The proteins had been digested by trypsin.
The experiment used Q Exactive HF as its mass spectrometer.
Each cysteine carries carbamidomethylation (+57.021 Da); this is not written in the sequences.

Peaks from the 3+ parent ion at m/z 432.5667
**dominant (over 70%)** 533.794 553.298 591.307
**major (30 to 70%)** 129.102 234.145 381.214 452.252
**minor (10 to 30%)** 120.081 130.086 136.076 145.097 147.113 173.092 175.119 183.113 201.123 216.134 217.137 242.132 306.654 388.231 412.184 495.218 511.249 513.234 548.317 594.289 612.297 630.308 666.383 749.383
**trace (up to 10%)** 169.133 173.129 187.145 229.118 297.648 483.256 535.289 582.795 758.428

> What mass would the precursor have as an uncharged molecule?
1294.678 Da, found by subtracting 1.00728 from the m/z and multiplying the difference by 3.

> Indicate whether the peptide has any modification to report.
Negative.

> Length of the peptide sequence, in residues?
12 amino acid residues.

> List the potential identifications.
EGKDVTITAFSK
Reliability: 0.99

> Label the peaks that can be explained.
120.081 imm F, 129.102 y1-H2O, 130.086 y1-NH3, 145.097 TA-CO internal, 147.113 y1, 173.092 TA internal, 173.129 VT-CO internal, 183.113 VT-H2O internal, 201.123 VT internal, 216.134 y2-H2O, 234.145 y2, 306.654 b6-H2O^2, 381.214 y3, 412.184 b4-H2O, 452.252 y4, 511.249 b5-H2O, 535.289 y5-H2O, 553.298 y5, 612.297 b6-H2O, 630.308 b6, 666.383 y6

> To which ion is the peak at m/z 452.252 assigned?
The peak at m/z 452.252 is assigned to y4, which represents the last 4 residues (AFSK), charge 1+.

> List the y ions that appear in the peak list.
y1, y2, y3, y4, y5 and y6.

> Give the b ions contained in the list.
b6.

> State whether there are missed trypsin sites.
Missed sites: 1, after K3.